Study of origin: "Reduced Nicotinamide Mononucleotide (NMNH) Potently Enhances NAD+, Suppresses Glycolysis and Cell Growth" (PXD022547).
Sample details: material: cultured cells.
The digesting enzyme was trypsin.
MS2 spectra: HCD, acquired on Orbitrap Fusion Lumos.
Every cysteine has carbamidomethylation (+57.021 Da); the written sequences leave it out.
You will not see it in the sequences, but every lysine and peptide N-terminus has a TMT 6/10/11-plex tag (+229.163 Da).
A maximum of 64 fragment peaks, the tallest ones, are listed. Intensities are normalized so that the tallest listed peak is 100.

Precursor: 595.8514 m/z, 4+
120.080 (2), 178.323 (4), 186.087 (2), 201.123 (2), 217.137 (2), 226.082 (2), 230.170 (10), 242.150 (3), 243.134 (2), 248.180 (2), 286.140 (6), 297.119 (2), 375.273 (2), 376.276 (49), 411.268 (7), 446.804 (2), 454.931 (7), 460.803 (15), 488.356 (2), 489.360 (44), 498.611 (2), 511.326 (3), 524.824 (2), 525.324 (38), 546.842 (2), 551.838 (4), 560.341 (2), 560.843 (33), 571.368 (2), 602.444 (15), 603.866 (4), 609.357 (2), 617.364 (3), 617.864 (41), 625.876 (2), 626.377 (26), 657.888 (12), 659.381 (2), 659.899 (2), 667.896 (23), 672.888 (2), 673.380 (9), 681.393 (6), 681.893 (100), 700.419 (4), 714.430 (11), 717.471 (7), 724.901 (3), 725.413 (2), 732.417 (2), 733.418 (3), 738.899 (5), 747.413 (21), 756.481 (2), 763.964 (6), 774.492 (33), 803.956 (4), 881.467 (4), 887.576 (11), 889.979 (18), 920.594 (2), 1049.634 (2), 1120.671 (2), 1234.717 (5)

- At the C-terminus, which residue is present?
  That is lysine (K).

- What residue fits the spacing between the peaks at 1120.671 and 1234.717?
  The peaks are 114.046 apart, matching asparagine (N) with residue mass 114.043.

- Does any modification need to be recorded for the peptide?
  None.

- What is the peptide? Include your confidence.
  KAYVEANQMLGDLIK (99%)

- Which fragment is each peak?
  int AN = 186.087, intact tag = 230.170, int LGD = 286.140, y1 = 376.276, b3++ = 411.268, b4++ = 460.803, y2 = 489.360, b5++ = 525.324, b6-H2O++ = 551.838, b6++ = 560.843, y3 = 602.444, b7-NH3++ = 609.357, b7++ = 617.864, b8-H2O++ = 672.888, b8-NH3++ = 673.380, b8++ = 681.893, y4 = 717.471, b9-NH3++ = 738.899, b9++ = 747.413, y5-H2O = 756.481, y5 = 774.492, b10++ = 803.956, b12-NH3++ = 881.467, y6 = 887.576, b12++ = 889.979, b4 = 920.594, b5 = 1049.634, b6 = 1120.671, b7 = 1234.717

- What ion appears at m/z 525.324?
  m/z 525.324, ion b5++, the first 5 residues (KAYVE), charge 2+.

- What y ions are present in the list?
  y1, y2, y3, y4, y5 and y6.

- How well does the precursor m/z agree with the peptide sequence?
  m/z calculated: 595.8524. Resulting error: -1.7 ppm.

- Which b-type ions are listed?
  b3, b4, b5, b6, b7, b8, b9, b10 and b12.